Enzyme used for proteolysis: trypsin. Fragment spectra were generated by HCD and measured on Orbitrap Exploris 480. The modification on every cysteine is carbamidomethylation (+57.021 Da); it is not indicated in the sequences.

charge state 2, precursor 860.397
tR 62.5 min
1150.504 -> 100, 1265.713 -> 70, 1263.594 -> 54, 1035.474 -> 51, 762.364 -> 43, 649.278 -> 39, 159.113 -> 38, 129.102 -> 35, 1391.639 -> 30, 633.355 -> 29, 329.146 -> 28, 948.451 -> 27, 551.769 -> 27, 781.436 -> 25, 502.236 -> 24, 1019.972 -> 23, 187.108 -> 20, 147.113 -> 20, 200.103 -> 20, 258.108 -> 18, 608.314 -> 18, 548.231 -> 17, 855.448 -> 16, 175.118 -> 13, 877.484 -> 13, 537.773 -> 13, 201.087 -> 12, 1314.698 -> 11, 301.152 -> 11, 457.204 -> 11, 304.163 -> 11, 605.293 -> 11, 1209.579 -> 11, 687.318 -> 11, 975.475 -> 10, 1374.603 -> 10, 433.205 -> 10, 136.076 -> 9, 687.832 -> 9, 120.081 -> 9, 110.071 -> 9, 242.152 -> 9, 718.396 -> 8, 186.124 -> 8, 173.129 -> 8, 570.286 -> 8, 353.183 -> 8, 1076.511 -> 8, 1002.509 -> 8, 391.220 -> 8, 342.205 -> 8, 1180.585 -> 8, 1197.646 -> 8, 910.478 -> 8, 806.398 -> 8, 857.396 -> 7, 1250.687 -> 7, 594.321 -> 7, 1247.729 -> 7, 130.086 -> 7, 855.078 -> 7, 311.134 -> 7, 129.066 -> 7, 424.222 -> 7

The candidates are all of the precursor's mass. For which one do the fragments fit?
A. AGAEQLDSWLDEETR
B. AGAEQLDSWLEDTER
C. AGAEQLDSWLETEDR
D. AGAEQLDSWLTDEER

D

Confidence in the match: 99%
Identified fragments:
* 175.118 = y1
* 304.163 = y2
* 433.205 = y3
* 548.231 = y4
* 649.278 = y5
* 762.364 = y6
* 948.451 = y7
* 1035.474 = y8
* 1150.504 = y9
* 1263.594 = y10
* 1391.639 = y11
* 129.066 = b2
* 200.103 = b3
* 329.146 = b4
* 457.204 = b5
* 570.286 = b6
* 1374.603 = y11-NH3
* 687.318 = y11-H2O++
* 311.134 = b4-H2O
* 301.152 = a4
* 201.087 = int AE
* 242.152 = int QL
* 258.108 = int EQ